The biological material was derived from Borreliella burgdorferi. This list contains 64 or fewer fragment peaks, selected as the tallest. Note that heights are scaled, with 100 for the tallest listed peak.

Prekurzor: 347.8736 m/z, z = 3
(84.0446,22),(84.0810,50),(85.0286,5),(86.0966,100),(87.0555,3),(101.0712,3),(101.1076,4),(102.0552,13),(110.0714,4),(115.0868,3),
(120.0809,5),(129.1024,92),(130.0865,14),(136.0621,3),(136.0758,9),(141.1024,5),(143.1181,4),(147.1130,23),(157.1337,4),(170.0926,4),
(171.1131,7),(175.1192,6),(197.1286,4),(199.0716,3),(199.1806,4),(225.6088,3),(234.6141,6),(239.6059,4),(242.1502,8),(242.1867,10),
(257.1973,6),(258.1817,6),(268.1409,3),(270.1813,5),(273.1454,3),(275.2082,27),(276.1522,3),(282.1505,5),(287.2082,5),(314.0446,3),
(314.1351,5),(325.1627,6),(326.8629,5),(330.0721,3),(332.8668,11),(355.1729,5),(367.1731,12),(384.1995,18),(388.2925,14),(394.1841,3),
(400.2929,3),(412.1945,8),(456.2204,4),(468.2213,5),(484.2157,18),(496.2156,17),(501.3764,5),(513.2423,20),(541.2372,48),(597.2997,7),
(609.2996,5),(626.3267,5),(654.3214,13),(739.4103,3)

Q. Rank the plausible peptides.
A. LFLS[Phospho]ILKK (0.98)

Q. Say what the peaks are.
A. immonium K-NH3 84.0810, immonium L/I 86.0966, immonium K 101.1076, immonium F 120.0809, y1-H2O 129.1024, y1-NH3 130.0865, y1 147.1130, y2-H2O 257.1973, y2-NH3 258.1817, y2 275.2082, y3 388.2925, y4 501.3764, a4 513.2423, b4 541.2372, a5 626.3267, b5 654.3214

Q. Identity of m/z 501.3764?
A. The ion y4 accounts for m/z 501.3764: the last 4 residues (ILKK), charge 1+.

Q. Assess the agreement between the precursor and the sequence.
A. The mass error is -4.4 ppm, as the calculated m/z is 347.8751.

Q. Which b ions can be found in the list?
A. b4 and b5.

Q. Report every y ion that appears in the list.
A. y1, y2, y3 and y4.